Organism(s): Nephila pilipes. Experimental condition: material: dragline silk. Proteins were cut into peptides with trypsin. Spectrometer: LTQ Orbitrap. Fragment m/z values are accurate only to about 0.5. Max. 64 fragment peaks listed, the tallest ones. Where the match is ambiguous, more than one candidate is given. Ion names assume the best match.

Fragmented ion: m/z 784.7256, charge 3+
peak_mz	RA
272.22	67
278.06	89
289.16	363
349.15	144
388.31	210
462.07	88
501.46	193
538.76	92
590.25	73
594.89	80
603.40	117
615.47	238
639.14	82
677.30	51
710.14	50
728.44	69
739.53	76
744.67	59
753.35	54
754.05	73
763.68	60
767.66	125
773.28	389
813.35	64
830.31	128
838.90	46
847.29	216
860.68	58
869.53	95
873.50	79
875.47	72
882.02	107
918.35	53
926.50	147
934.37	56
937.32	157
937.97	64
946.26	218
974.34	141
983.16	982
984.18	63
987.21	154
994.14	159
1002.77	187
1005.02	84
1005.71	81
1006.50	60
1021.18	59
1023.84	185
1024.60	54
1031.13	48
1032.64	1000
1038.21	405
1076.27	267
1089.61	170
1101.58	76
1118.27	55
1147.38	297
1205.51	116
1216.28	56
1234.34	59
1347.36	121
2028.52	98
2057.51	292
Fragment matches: y2 +NR (289.16); y3 +V (388.31); y4 +L (501.46); y5 +N (615.47); y6 +L (728.44); y7 +M[Oxidation] (875.47); y10 +SNE (1205.51); y10++ (603.40); y11++ +A (639.14); y13++ +AA (710.14); y14++ +S (753.35); y16++ +GL (838.90); y17++ +S (882.02); y18++ +Q (946.26); y19++ +L (1002.77); y20++ +A (1038.21); b2 +NY (278.06); b3 +A (349.15); b4 +L (462.07); b5 +Q (590.25); b6 +S (677.30); b8 +GL (847.29); b9 +S (934.37); b10 +A (1005.71); b11++ +A (538.76); b12 +A (1147.38); b15++ +SNE (739.53); b16++ +M[Oxidation] (813.35); b17++ +L (869.53); b18++ +N (926.50); b19++ +L (983.16); b20++ +V (1032.64); b21++ +N (1089.61); y2-NH3 (272.22); y9-NH3 (1101.58); b8-NH3 (830.31); b17-H2O++ (860.68); y18-H2O++ or y18-NH3++ (937.32)
What it could be:
#1 NYALQSGLSAAASNEM[Oxidation]LNLVNR 99%
PTMs: oxidation on M16
Monoisotopic mass: 2351.1540 Da
Error: +0.4 ppm
Intensity explained: 70%
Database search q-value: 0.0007
Source protein: Major ampullate spidroin 3B variant 1 (MaSp3B1, A0A8X6QY90)
Species: Nephila pilipes
Neutral mass: 2351.155 Da
Order not shown by the fragments: N1-Y2, G7-L8, S13-E15